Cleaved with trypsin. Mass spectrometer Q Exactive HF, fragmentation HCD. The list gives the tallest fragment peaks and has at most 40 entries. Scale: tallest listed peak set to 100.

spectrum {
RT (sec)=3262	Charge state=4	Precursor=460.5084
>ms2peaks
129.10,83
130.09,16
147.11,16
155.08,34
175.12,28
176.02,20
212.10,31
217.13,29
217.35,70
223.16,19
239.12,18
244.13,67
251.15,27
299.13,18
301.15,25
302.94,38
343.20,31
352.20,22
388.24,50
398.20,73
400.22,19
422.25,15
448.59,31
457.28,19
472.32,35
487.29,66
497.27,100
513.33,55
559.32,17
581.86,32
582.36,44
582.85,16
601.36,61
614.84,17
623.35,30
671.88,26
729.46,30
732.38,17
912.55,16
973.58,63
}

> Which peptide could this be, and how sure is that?
KDPGVPNSAPFKEALLR
Confidence in the match: 99%

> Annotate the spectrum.
y1 175.12; y4 472.32; y5 601.36; y6 729.46; y8 973.58; y8++ 487.29; y11++ 623.35; y12++ 671.88; b2 244.13; b4 398.20; b5 497.27; y11-NH3++ 614.84; int. PG 155.08; int. PN 212.10

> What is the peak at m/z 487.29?
The peak at m/z 487.29 comes from y8++, that is, the last 8 residues (PFKEALLR), charge 2+.